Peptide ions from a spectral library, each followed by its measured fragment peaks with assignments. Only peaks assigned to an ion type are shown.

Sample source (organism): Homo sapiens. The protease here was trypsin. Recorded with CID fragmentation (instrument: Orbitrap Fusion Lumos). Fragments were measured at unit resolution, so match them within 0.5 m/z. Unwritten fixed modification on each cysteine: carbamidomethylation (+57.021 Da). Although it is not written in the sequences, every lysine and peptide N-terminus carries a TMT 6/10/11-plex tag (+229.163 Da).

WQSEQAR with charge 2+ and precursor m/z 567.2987
175.0 125 y1
229.2 44 y2-NH3
356.2 62 y3-H2O
374.2 633 y3
388.2 122 a1
416.2 287 b1
503.2 95 y4
516.3 61 a2
544.3 518 b2
545.4 99 b2 13C
558.4 944 precursor-H2O^2
590.3 226 y5
613.3 52 b3-H2O
631.3 178 b3
700.4 114 y6-H2O
701.3 129 y6-NH3
718.4 495 y6
719.4 52 y6 13C
732.4 102 a4
742.4 94 b4-H2O
760.4 999 b4
761.5 78 b4 13C
860.5 65 a5
870.4 48 b5-H2O
888.4 656 b5
931.5 71 a6
959.4 557 b6
960.5 66 b6 13C
Match probability: 99%

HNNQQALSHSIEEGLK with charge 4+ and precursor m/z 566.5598
298.2 90 b3^2
359.3 60 y1-NH3
362.3 194 b4^2
376.3 834 y1
377.3 52 y1 13C
426.2 153 b5^2
461.9 117 b6^2
489.4 278 y2
530.4 461 b12^3
546.4 303 y3
592.3 861 b14^3
595.5 71 b3
615.0 79 y9^2
673.8 99 b10^2
675.4 171 y4
676.4 56 y4 13C
707.0 127 y11^2
721.6 83 b11-H2O^2
730.5 257 b11^2
771.0 195 y12^2
795.0 281 b12^2
804.5 119 y5
859.6 142 b13^2
888.1 999 b14^2
Match probability: 99%

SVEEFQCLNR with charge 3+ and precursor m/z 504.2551
281.7 129 y4^2
289.2 272 y2
345.7 240 y5^2
402.3 354 y3
411.2 595 b5^2
416.2 70 b2
419.2 284 y6^2
466.5 423 b6-H2O^2
475.2 429 b6^2
483.9 166 y7^2
498.3 168 precursor-H2O^3
545.3 207 b3 or y4-NH3
555.3 613 b7^2
562.3 814 y4
563.2 131 y4 13C
611.8 166 b8^2
669.1 77 b9^2
673.4 117 y5-NH3
674.4 999 b4
675.3 106 b4 13C
690.3 426 y5
691.3 84 y5 13C
821.4 217 b5
949.5 102 b6
Match probability: 99%